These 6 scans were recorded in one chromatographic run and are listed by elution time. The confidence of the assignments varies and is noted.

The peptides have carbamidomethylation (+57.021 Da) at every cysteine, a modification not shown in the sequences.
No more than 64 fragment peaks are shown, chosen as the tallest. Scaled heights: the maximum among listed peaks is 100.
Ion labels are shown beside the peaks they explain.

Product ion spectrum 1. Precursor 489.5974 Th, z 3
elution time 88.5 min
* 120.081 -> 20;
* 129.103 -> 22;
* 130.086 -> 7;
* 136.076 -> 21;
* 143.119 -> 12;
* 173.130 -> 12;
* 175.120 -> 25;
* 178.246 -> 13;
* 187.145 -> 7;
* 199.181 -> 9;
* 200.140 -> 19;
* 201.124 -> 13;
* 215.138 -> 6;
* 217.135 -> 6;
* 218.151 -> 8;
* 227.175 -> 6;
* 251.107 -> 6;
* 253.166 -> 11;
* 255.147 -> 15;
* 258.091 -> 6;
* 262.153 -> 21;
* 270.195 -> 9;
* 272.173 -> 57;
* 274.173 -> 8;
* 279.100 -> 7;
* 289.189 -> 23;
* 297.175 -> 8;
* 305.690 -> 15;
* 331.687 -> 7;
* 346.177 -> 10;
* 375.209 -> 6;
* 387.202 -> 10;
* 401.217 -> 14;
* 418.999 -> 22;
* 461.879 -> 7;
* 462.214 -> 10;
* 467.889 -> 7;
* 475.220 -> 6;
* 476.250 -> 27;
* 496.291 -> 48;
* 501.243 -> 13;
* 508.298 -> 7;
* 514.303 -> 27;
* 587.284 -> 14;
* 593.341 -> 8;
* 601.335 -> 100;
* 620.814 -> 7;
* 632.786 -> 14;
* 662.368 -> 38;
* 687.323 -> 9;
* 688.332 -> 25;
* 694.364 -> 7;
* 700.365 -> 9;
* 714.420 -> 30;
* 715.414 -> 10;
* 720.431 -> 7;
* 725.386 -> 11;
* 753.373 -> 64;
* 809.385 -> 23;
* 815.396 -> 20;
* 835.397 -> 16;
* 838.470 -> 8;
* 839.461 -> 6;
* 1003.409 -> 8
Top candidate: unknown

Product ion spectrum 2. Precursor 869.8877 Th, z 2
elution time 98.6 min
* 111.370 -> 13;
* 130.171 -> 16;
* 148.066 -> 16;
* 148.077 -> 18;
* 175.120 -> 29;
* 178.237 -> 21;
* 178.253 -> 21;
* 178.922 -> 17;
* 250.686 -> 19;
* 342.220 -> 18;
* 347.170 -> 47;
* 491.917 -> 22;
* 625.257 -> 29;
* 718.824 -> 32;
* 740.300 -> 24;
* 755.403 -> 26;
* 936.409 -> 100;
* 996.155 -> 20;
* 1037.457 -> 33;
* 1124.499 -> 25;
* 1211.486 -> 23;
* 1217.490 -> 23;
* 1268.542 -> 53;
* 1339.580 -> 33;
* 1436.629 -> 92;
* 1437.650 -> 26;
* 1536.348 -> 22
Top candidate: unknown

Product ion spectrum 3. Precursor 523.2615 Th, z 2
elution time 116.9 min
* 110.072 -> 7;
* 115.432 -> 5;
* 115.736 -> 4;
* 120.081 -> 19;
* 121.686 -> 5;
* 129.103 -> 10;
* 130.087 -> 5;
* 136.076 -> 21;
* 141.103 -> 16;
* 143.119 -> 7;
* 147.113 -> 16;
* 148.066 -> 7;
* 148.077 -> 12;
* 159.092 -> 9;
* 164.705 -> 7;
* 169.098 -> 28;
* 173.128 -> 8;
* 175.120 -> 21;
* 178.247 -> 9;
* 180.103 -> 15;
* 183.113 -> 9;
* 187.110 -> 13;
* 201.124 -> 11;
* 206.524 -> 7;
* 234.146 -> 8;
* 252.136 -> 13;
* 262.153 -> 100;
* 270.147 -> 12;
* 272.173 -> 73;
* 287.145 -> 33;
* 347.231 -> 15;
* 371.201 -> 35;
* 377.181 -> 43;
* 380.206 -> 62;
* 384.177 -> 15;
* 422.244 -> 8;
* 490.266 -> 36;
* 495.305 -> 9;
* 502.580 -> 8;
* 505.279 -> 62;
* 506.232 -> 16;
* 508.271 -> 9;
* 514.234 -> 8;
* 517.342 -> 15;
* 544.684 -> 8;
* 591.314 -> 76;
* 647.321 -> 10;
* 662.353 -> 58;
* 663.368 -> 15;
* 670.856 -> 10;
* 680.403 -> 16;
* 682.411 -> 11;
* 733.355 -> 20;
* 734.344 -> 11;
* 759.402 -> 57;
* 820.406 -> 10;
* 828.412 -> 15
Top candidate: not identified

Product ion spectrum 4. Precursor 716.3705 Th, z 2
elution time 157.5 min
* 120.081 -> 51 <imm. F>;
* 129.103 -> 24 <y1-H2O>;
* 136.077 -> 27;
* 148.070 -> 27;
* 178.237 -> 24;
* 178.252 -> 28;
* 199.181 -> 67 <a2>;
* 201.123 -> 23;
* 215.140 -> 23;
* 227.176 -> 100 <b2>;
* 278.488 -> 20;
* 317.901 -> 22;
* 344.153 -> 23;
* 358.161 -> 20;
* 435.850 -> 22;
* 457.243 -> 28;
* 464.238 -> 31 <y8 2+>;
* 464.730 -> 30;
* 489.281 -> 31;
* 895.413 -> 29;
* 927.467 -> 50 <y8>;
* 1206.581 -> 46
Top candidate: IIFMPDPGDWLK (confidence 55%)

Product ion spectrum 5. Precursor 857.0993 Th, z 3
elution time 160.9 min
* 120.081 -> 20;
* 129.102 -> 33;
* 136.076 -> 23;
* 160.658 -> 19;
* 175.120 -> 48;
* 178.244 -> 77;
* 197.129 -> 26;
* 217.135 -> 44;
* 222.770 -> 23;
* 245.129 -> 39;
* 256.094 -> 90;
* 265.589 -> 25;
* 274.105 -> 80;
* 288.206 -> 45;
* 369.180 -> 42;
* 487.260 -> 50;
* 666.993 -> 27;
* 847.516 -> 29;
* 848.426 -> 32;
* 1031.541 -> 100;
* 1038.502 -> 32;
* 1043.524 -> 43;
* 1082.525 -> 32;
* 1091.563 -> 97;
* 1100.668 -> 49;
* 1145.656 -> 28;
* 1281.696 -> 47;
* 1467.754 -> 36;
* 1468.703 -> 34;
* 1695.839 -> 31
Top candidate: no peptide assigned

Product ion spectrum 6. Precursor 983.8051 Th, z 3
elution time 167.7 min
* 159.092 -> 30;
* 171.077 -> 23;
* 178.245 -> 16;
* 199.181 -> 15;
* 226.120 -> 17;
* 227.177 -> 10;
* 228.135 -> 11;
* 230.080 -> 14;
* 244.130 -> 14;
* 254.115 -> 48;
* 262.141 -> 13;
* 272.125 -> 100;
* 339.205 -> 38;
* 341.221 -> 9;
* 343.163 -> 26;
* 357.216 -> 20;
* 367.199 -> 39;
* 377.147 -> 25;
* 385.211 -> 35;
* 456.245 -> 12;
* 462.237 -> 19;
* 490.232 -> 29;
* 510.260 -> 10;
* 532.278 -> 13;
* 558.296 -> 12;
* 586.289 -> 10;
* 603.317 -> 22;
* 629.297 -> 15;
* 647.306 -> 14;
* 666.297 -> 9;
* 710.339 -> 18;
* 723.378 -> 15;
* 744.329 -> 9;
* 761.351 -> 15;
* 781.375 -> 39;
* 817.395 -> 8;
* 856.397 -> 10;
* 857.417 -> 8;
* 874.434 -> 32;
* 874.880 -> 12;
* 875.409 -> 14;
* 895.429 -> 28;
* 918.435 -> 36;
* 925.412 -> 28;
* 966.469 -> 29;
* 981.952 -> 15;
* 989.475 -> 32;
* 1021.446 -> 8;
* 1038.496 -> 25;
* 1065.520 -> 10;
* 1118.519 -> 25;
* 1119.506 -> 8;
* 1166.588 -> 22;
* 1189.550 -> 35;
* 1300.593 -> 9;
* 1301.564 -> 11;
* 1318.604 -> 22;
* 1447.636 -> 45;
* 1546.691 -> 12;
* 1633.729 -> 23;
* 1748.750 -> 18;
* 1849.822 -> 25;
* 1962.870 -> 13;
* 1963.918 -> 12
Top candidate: no confident match

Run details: The sample was prepared from Caenorhabditis elegans. Recorded for this sample: material: whole body; genotype: wild type; treatment: Pseudomonas lurida MYb11; time: 12 h post L4 (young adult); medium: peptone-free medium plates. The proteins were cleaved with trypsin. Acquisition details: instrument Orbitrap Fusion Lumos, fragmentation HCD.